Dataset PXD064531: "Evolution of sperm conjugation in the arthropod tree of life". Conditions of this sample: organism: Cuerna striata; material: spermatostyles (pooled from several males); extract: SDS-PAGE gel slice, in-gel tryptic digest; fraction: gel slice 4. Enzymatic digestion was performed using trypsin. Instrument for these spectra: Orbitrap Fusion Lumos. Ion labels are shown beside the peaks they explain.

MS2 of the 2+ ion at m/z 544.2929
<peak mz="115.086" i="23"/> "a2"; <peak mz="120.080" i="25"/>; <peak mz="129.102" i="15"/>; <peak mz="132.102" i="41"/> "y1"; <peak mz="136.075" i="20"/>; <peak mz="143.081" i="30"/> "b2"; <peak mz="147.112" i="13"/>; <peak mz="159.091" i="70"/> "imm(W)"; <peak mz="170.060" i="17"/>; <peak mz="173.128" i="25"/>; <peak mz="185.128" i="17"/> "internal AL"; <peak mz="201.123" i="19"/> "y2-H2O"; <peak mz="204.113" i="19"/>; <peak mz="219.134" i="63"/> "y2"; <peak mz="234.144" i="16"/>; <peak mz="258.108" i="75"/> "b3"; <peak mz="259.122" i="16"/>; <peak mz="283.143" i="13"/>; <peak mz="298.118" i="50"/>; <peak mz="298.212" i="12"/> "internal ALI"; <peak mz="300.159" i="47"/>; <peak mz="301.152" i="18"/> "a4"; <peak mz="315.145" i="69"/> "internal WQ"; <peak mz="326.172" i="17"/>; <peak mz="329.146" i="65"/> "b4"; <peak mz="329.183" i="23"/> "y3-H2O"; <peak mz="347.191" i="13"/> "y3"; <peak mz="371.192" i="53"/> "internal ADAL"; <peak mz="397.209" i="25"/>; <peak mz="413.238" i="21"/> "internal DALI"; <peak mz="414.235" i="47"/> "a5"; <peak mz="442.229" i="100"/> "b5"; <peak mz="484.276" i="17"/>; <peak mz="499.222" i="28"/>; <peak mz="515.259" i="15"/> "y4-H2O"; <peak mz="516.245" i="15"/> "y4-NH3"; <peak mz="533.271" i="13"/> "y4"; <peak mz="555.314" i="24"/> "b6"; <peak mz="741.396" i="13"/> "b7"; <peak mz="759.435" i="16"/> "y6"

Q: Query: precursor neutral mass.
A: In daltons, 1086.571, from (m/z − 1.00728) × 2.

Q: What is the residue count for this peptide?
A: 10 amino acid residues.

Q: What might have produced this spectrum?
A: AADALIWQSL (prob. 99%)

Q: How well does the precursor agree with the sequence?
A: From the calculated m/z, 544.2928, an error of +0.3 ppm follows.